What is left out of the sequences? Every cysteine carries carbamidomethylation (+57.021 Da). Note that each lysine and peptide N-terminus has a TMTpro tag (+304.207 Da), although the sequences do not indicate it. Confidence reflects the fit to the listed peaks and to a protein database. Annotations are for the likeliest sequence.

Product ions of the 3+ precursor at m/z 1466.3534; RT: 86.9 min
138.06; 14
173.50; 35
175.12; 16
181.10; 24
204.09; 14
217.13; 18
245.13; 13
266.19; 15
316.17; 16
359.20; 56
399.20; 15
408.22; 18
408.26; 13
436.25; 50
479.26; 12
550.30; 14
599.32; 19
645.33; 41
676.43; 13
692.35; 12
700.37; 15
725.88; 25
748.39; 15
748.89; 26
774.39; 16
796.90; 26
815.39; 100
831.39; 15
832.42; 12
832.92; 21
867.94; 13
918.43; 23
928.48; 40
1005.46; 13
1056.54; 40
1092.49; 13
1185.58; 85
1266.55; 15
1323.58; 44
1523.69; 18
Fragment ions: 175.12: y(1)+ +R, 359.20: y(3)+ +PS, 645.33: y(6)+ +GTQ, 831.39: y(8)+ +GE, 918.43: y(9)+ +S, 1005.46: y(10)+ +S, 1092.49: y(11)+ +S, 1266.55: y(13)+ +SS, 1323.58: y(14)+ +G, 1523.69: y(16)+ +TV, 436.25: b(1)+ +M, 599.32: b(2)+ +Y, 700.37: b(3)+ +T, 815.39: b(4)+ +D, 928.48: b(5)+ +I, 1056.54: b(6)+ +Q, 1185.58: b(7)+ +E, 408.26: a(1)+, 217.13: int PF-CO, 245.13: int PF, 316.17: int PFA
Peptide: MYTDIQEPM(+15.99)LNAAQEQFGGNPFATVGSSSSSGEGTQPSR (confidence 0.90)
Calculated monoisotopic mass: 4396.0184 Da
Error: +4.5 ppm
Share of listed intensity explained: 66%
From protein: Ubiquilin 2 (Ubqln2, D4AA63)
Position in protein: 283-321
Measured neutral mass: 4396.038 Da

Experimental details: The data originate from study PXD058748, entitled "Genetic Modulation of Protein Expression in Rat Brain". Biological source: Rattus norvegicus. The sample: material: whole brain. The peptides result from digestion with trypsin. Measured on Orbitrap Fusion (HCD).